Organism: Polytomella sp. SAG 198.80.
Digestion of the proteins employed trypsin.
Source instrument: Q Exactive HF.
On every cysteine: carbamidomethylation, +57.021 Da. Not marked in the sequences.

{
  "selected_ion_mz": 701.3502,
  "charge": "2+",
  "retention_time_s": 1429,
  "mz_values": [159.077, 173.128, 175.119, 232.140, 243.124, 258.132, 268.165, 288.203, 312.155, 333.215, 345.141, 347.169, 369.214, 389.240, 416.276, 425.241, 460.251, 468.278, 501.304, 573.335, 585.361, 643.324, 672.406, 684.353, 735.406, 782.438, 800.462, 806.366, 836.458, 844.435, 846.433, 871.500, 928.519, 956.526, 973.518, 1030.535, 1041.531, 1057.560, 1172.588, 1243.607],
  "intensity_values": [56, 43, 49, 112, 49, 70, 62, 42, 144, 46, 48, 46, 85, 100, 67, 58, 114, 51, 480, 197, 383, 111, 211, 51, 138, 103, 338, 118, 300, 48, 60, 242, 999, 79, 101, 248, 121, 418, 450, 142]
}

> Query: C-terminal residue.
That is arginine (R).

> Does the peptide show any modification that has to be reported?
None.

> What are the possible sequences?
{"SAADEGAQVILDGR": "99%"}

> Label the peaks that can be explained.
175.119 y1, 232.140 y2, 347.169 y3, 460.251 y4, 573.335 y5, 672.406 y6, 800.462 y7, 871.500 y8, 928.519 y9, 1057.560 y10, 1172.588 y11, 159.077 b2, 345.141 b4